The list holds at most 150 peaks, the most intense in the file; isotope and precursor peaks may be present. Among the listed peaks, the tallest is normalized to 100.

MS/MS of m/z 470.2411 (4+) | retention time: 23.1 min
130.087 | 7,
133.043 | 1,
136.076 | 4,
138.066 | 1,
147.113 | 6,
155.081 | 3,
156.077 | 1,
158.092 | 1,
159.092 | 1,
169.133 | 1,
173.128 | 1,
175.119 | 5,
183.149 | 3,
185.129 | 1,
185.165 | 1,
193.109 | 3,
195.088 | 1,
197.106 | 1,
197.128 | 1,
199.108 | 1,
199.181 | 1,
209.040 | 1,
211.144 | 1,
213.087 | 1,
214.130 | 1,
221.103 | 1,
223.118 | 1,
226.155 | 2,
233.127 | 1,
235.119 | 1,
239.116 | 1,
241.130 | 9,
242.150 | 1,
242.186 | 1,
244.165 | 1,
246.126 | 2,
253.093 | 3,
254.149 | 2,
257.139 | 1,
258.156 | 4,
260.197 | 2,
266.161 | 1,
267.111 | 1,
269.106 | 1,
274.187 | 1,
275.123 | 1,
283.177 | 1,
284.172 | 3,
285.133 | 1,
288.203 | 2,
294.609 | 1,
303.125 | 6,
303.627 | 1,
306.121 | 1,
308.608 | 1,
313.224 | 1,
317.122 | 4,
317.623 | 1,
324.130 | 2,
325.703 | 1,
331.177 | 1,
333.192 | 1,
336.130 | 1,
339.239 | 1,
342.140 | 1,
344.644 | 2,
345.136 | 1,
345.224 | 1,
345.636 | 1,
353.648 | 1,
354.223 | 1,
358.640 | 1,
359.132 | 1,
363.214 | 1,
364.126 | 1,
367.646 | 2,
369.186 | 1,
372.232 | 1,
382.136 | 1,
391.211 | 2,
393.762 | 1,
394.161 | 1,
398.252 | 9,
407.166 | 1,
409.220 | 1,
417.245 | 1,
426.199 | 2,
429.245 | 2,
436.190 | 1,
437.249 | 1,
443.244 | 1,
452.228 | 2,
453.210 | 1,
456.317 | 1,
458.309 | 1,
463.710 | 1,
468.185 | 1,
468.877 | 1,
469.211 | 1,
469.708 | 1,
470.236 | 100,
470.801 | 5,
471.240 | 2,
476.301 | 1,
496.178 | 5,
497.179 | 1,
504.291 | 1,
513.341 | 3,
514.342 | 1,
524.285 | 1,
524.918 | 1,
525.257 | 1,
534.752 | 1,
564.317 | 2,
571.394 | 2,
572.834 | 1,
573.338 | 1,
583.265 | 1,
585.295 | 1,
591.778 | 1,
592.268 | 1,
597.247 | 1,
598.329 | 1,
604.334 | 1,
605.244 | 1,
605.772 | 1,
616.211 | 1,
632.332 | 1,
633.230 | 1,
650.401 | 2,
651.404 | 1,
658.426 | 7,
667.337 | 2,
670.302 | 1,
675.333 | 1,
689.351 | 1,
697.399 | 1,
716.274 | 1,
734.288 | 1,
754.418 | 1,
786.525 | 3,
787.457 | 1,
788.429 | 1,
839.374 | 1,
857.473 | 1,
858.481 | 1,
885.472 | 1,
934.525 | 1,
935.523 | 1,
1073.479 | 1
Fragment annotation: 147.113 (y1), 260.197 (y2), 456.317 (y4), 513.341 (y5), 650.401 (y6), 325.703 (y6^2+), 787.457 (y7), 934.525 (y8), 572.834 (y10^2+), 253.093 (b2), 382.136 (b3), 496.178 (b4), 317.122 (b5^2+), 734.288 (b6), 367.646 (b6^2+), 130.087 (y1-NH3), 242.186 (y2-H2O), 564.317 (y10-NH3^2+), 364.126 (b3-H2O), 616.211 (b5-NH3), 308.608 (b5-NH3^2+), 716.274 (b6-H2O), 358.640 (b6-H2O^2+), 359.132 (b6-NH3^2+), 407.166 (b7-H2O^2+), 463.710 (b8-H2O^2+), 1073.479 (b9-H2O), 605.772 (b10-H2O^2+), 468.185 (a4), 254.149 (GPV internal), 391.211 (HGPV internal), 632.332 (PLFHH internal), 689.351 (PLFHHG internal), 317.623 (b5^2+ M+1), 497.179 (b4 M+1), 514.342 (y5 M+1), 573.338 (y10^2+ M+1), 651.404 (y6 M+1), 935.523 (y8 M+1)
Rank 1: HDENHTPLFHHGPVLK
Confidence: 0.99
Not ruled out: n/a
Mods: none | Molecular formula: C85H124N26O23 | Theoretical neutral mass: 1876.9333 Da | Precursor mass error: +1.1 ppm | Stretches of unproven order: H1-D2, P7-L8, P13-V14

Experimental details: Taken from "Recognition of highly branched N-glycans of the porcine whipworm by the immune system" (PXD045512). Sample organism: Trichuris suis. The study characterises N-glycans of the porcine whipworm Trichuris suis and tests their recognition by lectins, C-reactive protein and infected pig sera using a natural glycan microarray. The deposited LC-MS/MS run is a proteomic identification of a selected SDS-PAGE gel band from worm material. Proteolysis was carried out with trypsin. Data acquired on Q Exactive.